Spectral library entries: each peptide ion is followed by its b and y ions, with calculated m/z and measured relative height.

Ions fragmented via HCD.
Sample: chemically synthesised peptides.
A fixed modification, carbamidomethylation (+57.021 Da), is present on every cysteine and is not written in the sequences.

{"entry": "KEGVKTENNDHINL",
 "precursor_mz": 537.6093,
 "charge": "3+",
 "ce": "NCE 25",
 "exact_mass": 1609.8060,
 "mz": [132.102, 246.145, 258.145, 359.229, 386.714, 414.235, 496.288, 542.330, 558.270, 599.297, 626.799, 677.341, 683.341, 740.363, 741.863, 839.401],
 "intensity": [19, 80, 3, 12, 6, 4, 4, 6, 6, 7, 81, 42, 100, 16, 78, 6],
 "label": ["y1", "y2", "b2", "y3", "b7^2", "b4", "y4", "b5", "b10^2", "y10^2", "b11^2", "y12^2", "b12^2", "b13^2", "y13^2", "y7"]}

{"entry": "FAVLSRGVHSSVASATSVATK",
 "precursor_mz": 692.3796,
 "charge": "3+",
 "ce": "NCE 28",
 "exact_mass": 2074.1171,
 "mz": [147.113, 219.113, 248.160, 318.181, 319.198, 484.277, 505.298, 527.793, 571.309, 606.346, 620.844, 623.325, 656.362, 677.383, 699.878, 735.397, 764.415, 785.920, 822.937, 830.488, 835.452, 879.479, 914.489, 929.013, 934.520, 964.532, 965.013, 967.547, 1021.552, 1108.584],
 "intensity": [27, 34, 18, 18, 22, 74, 20, 58, 52, 19, 45, 36, 62, 30, 20, 8, 73, 7, 60, 48, 100, 65, 18, 56, 32, 28, 24, 21, 37, 37],
 "label": ["y1", "b2", "y2", "b3", "y3", "b9^2", "y5", "b10^2", "b11^2", "y6", "b12^2", "y13^2", "b13^2", "y7", "b14^2", "b15^2", "y8", "b16^2", "y17^2", "b8", "y9", "y18^2", "b19^2", "y19^2", "y10", "y20^2", "b20^2", "b9", "y11", "y12"]}

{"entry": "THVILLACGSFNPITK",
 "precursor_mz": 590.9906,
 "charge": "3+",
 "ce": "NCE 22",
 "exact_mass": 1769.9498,
 "mz": [147.113, 229.652, 239.114, 248.160, 286.674, 338.182, 339.221, 360.208, 361.245, 374.739, 403.724, 432.235, 451.266, 454.755, 458.297, 483.266, 512.250, 526.781, 547.769, 564.350, 572.340, 600.316, 604.311, 657.337, 660.853, 677.434, 705.864, 719.409, 748.472, 762.406, 766.929, 806.441, 812.929, 863.462, 908.502, 965.524, 1023.493, 1052.556, 1094.530, 1199.624, 1313.667],
 "intensity": [7, 1, 5, 12, 1, 5, 8, 6, 4, 43, 6, 11, 8, 15, 22, 5, 83, 9, 27, 36, 23, 1, 4, 6, 1, 63, 4, 42, 80, 2, 1, 28, 4, 100, 10, 5, 29, 4, 8, 1, 2],
 "label": ["y1", "y4^2", "b2", "y2", "y5^2", "b3", "b6^2", "y6^2", "y3", "b7^2", "y7^2", "y8^2", "b4", "b8^2", "y4", "b9^2", "y9^2", "b10^2", "y10^2", "b5", "y5", "b11^2", "y11^2", "b12^2", "y12^2", "b6", "b13^2", "y6", "b7", "b14^2", "y14^2", "y7", "b15^2", "y8", "b8", "b9", "y9", "b10", "y10", "b11", "b12"]}

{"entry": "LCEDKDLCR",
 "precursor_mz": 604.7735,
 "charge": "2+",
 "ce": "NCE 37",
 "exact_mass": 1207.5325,
 "mz": [175.119, 274.122, 335.150, 346.181, 381.160, 403.165, 403.695, 448.234, 468.216, 518.192, 548.232, 563.261, 646.286, 691.356, 761.313, 806.383, 874.398, 935.425, 1095.456],
 "intensity": [31, 35, 18, 7, 1, 4, 12, 85, 7, 3, 100, 71, 1, 77, 8, 77, 1, 90, 32],
 "label": ["y1", "b2", "y2", "y5^2", "b6^2", "b3", "y6^2", "y3", "y7^2", "b4", "y8^2", "y4", "b5", "y5", "b6", "y6", "b7", "y7", "y8"]}

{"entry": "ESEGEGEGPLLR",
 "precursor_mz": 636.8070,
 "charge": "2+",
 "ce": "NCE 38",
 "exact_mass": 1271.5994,
 "mz": [175.119, 217.082, 288.203, 401.287, 498.340, 555.361, 684.404, 741.425, 870.468, 927.489, 1056.532, 1143.564],
 "intensity": [31, 15, 14, 1, 21, 100, 17, 97, 21, 56, 14, 2],
 "label": ["y1", "b2", "y2", "y3", "y4", "y5", "y6", "y7", "y8", "y9", "y10", "y11"]}

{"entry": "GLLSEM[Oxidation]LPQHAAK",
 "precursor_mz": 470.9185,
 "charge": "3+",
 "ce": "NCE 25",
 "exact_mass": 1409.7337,
 "mz": [147.113, 171.113, 218.150, 284.197, 289.187, 326.182, 371.229, 426.246, 456.242, 520.763, 564.279, 620.821, 632.821, 651.357, 764.441],
 "intensity": [10, 35, 5, 8, 3, 3, 3, 3, 15, 17, 100, 100, 3, 32, 4],
 "label": ["y1", "b2", "y2", "b3", "y3", "y6^2", "b4", "y4", "y8^2", "y9^2", "y10^2", "y11^2", "b12^2", "y6", "y7"]}

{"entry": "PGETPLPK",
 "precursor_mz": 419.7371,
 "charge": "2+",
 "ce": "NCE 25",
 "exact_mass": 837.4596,
 "mz": [147.113, 155.081, 244.166, 284.124, 357.250, 385.172, 454.302, 482.225, 555.350, 595.309, 684.393, 692.361, 741.414],
 "intensity": [10, 20, 91, 15, 2, 27, 17, 11, 15, 37, 22, 3, 100],
 "label": ["y1", "b2", "y2", "b3", "y3", "b4", "y4", "b5", "y5", "b6", "y6", "b7", "y7"]}

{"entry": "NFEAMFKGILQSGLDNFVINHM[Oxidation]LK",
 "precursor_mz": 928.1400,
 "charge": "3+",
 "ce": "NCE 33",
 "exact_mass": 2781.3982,
 "mz": [147.113, 260.197, 262.119, 386.213, 391.161, 407.232, 435.747, 462.198, 509.281, 544.291, 566.303, 593.239, 623.816, 640.329, 658.334, 708.869, 740.307, 752.385, 771.418, 826.411, 870.487, 872.956, 925.424, 956.967, 958.009, 1017.555, 1022.056, 1038.508, 1095.591, 1131.598, 1151.592, 1161.111, 1188.594, 1196.629, 1246.625, 1261.151, 1279.650, 1366.682, 1416.730, 1423.704, 1503.762],
 "intensity": [10, 13, 100, 7, 67, 27, 6, 52, 12, 32, 11, 22, 11, 6, 53, 5, 11, 14, 64, 6, 49, 7, 18, 14, 17, 17, 13, 28, 15, 21, 19, 5, 6, 10, 22, 12, 10, 7, 6, 7, 15],
 "label": ["y1", "y2", "b2", "y6^2", "b3", "y3", "y7^2", "b4", "y8^2", "y4", "y9^2", "b5", "y10^2", "b11^2", "y5", "y12^2", "b6", "y13^2", "y6", "b15^2", "y7", "y15^2", "b8", "b17^2", "y17^2", "y8", "y18^2", "b9", "y19^2", "y9", "b10", "y20^2", "b21^2", "y21^2", "y10", "y22^2", "b11", "b12", "y12", "b13", "y13"]}